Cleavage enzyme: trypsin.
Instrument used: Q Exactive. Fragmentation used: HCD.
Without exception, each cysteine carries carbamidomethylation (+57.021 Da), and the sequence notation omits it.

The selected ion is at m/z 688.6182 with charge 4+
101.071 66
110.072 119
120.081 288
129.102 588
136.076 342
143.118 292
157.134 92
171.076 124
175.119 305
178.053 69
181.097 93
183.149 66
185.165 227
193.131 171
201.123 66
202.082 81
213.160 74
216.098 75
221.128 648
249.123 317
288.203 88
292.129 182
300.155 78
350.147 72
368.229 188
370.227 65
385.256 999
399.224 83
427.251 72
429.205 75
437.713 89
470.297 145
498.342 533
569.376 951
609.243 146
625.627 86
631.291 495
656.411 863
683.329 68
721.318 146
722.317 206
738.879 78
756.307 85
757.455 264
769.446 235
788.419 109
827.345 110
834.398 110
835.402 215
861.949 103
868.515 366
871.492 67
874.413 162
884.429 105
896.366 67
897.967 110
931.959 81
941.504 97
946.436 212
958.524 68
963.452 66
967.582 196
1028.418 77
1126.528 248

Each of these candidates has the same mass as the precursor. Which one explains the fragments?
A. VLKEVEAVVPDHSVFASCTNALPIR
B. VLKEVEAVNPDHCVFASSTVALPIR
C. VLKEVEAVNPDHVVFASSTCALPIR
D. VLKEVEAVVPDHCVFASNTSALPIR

VLKEVEAVVPDHCVFASNTSALPIR, option D. The b and y ions that match come to 11 for A, 10 for B, 10 for C and 17 for D.

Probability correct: 99%
Annotated peaks:
- 110.072: Imm-H
- 120.081: Imm-F
- 175.119: y1+
- 185.165: a2+
- 193.131: y3++
- 202.082: int(SN)
- 213.160: b2+
- 216.098: int(NT)
- 288.203: y2+
- 300.155: int(VEA)
- 350.147: int(PDH)
- 368.229: y3-NH3+
- 370.227: y7-H2O++
- 385.256: y3+
- 399.224: int(VEAV)
- 427.251: y8-H2O++
- 470.297: b4+
- 498.342: y4+
- 609.243: int(PDHCV)
- 656.411: y6+
- 738.879: b13++
- 757.455: y7+
- 769.446: b7+
- 788.419: b14++
- 835.402: y15-H2O++
- 861.949: b15++
- 868.515: b8+
- 871.492: y8+
- 884.429: y16-NH3++
- 941.504: y9-NH3+
- 958.524: y9+
- 967.582: b9+